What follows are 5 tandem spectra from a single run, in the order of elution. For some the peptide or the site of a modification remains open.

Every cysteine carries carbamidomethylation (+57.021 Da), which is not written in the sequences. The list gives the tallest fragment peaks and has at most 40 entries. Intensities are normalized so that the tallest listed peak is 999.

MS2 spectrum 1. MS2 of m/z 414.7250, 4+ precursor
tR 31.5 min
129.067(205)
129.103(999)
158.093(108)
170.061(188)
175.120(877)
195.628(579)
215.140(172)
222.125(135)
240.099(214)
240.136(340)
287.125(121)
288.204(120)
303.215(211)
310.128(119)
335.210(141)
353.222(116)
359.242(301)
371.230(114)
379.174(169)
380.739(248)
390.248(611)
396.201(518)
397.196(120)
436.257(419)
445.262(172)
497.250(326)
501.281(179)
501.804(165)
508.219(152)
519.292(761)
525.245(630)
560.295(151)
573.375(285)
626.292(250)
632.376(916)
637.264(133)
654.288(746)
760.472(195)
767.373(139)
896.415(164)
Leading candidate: (-17.03)-QQREELEKLESKR (99%)
Chemical formula: C69H118N22O25
Error: +4.2 ppm
Matched intensity: 74%
Cleavages seen: 11 of 12
Source protein: Kinesin-like protein KIF16B (KIF16B, Q96L93)
Observed mass: 1654.871 Da
Peak annotations: 632.38 [y_5]; 175.12 [y_1]; 519.29 [y_4]; 654.29 [b_5]; 525.25 [b_4]; 390.25 [y_3]; 195.63 [y_3²⁺]; 396.20 [b_3]; 436.26 [y_7-H2O²⁺]; 497.25 [a_4]; 626.29 [a_5]; 380.74 [y_6²⁺]; 240.10 [b_2]; 303.22 [y_2]; 760.47 [y_6]; 501.28 [y_4-H2O]; 445.26 [y_7²⁺]; 379.17 [b_3-NH3]; 501.80 [y_8²⁺]; 896.42 [b_7]; 508.22 [b_4-NH3]; 560.30 [b_9-H2O²⁺]; 767.37 [b_6]; 637.26 [b_5-NH3]; 353.22 [int(LEK-H2O)]; 371.23 [int(LEK)]; 158.09 [y_1-NH3]

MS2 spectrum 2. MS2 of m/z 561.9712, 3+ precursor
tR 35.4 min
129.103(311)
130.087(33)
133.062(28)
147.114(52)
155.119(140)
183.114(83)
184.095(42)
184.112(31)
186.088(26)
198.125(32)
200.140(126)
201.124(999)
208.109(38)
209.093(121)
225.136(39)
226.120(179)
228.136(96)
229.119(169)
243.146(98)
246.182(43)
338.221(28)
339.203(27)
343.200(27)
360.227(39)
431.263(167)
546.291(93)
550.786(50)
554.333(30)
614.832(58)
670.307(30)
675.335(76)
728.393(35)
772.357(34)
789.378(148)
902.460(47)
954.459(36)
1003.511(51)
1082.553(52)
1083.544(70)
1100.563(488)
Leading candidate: N(+0.98)IINKPTINEDANVK (90%); else NIIN(+0.98)KPTINEDANVK (5%)
Chemical formula: C72H122N20O26
Error: +4.7 ppm
Matched intensity: 80%
Cleavages seen: 12 of 14
Source protein: Kinesin-like protein KIF16B (KIF16B, Q96L93)
Observed mass: 1682.892 Da
Peak annotations under the best match: 201.12 [a_2]; 1100.56 [y_10]; 129.10 [y_1-H2O]; 229.12 [b_2]; 431.26 [y_4]; 789.38 [y_7]; 200.14 [int(IN-CO)]; 243.15 [int(NK)]; 228.14 [int(IN)]; 546.29 [y_5]; 675.34 [y_6]; 1083.54 [y_10-NH3]; 614.83 [y_11²⁺]; 1082.55 [y_10-H2O]; 147.11 [y_1]; 1003.51 [y_9]; 550.79 [y_10²⁺]; 902.46 [y_8]; 246.18 [y_2]; 360.23 [y_3]; 728.39 [y_13²⁺]; 772.36 [y_7-NH3]; 130.09 [y_1-NH3]; 670.31 [int(PTINED)]; 343.20 [y_3-NH3]; 186.09 [int(AN)]

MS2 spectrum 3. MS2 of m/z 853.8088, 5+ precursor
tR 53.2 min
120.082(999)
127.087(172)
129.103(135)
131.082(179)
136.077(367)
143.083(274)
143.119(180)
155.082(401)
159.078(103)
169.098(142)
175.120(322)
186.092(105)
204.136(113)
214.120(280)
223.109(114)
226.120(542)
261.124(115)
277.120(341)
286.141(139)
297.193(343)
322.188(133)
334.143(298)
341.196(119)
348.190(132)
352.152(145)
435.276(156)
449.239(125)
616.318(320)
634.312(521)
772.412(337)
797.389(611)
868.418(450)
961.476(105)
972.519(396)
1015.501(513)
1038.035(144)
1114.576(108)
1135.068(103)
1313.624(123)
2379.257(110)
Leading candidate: VFPPGSGQ(+0.98)DEVFEEIAMLVQSALDGYPVCIFAYGQTGSGK (25%); else VFPPGSGQDEVFEEIAMLVQ(+0.98)SALDGYPVCIFAYGQTGSGK (25%); else VFPPGSGQDEVFEEIAMLVQSALDGYPVCIFAYGQTGSGK via the M+1 peak (10%)
Observed mass: 4264.008 Da
Peak annotations under the best match: 120.08 [imm F]; 797.39 [y_8]; 634.31 [y_7]; 1015.50 [y_10]; 868.42 [y_9]; 136.08 [imm Y]; 616.32 [y_7-H2O]; 286.14 [int(LDG)]; 129.10 [y_1-H2O]; 348.19 [y_4]; 449.24 [y_5]; 204.14 [y_2]

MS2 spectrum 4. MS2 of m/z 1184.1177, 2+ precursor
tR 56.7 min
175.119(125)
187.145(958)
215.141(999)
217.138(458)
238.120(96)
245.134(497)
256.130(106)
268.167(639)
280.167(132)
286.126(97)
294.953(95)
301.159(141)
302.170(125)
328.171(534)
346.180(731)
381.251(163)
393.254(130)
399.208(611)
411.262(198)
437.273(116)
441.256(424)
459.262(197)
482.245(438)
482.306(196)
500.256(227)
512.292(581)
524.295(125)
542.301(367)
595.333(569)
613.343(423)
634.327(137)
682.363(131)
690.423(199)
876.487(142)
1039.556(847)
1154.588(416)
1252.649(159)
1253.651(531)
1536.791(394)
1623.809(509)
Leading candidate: TIMIATISPADVN(+0.98)YGETLSTLR (90%)
Chemical formula: C103H171N25O36S
Error: +7.1 ppm
Matched intensity: 66%
Cleavages seen: 11 of 21
Source protein: Kinesin-like protein KIF16B (KIF16B, Q96L93)
Observed mass: 2366.221 Da
Peak annotations: 215.14 [b_2]; 187.15 [a_2]; 1039.56 [y_9]; 346.18 [b_3]; 512.29 [b_5-H2O]; 328.17 [b_3-H2O]; 1253.65 [y_11]; 1623.81 [y_15]; 245.13 [int(IM)]; 217.14 [int(IM-CO)]; 441.26 [b_4-H2O]; 613.34 [b_6-H2O]; 1154.59 [y_10]; 1536.79 [y_14]; 690.42 [y_6]; 459.26 [b_4]; 876.49 [y_8]; 175.12 [y_1]; 256.13 [int(SPA)]; 238.12 [int(SPA-H2O)]

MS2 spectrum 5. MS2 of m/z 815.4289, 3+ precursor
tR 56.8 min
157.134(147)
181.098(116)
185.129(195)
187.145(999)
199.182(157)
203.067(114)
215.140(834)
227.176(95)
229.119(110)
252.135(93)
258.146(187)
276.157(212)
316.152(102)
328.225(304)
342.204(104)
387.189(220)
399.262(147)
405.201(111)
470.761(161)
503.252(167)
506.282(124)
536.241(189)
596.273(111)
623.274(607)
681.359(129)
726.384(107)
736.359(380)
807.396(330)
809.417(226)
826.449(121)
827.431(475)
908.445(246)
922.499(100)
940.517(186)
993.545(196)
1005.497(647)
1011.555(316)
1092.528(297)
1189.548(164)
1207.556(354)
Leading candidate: TLLAQGN(+0.98)QIALLDSPTALSMEEK (45%); else TLLAQGNQ(+0.98)IALLDSPTALSMEEK (30%); else TLLAQ(+0.98)GNQIALLDSPTALSMEEK (20%)
Source protein: Kinesin-like protein KIF16B (KIF16B, Q96L93)
Observed mass: 2443.265 Da
Peak annotations under the best match: 187.15 [a_2]; 215.14 [b_2]; 1005.50 [y_9]; 623.27 [y_5]; 827.43 [b_8]; 736.36 [y_6]; 1207.56 [y_11]; 807.40 [y_7]; 1011.56 [b_10]; 328.23 [b_3]; 1092.53 [y_10]; 908.45 [y_8]; 387.19 [y_3-H2O]; 276.16 [y_2]; 993.55 [b_10-H2O]; 185.13 [int(LA)]; 536.24 [y_4]; 258.15 [y_2-H2O]; 940.52 [b_9]; 503.25 [y_9²⁺]; 1189.55 [y_11-H2O]; 199.18 [int(LL-CO)]; 157.13 [int(LA-CO)]; 399.26 [b_4]; 681.36 [b_7-H2O]; 203.07 [int(DS)]; 405.20 [y_3]; 229.12 [int(LD)]; 342.20 [int(LLD)]; 316.15 [int(LDS)]; 922.50 [b_9-H2O]; 227.18 [int(LL)]

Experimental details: Sample organism: Homo sapiens. The enzyme used for digestion was trypsin. Which fragmentation method? HCD.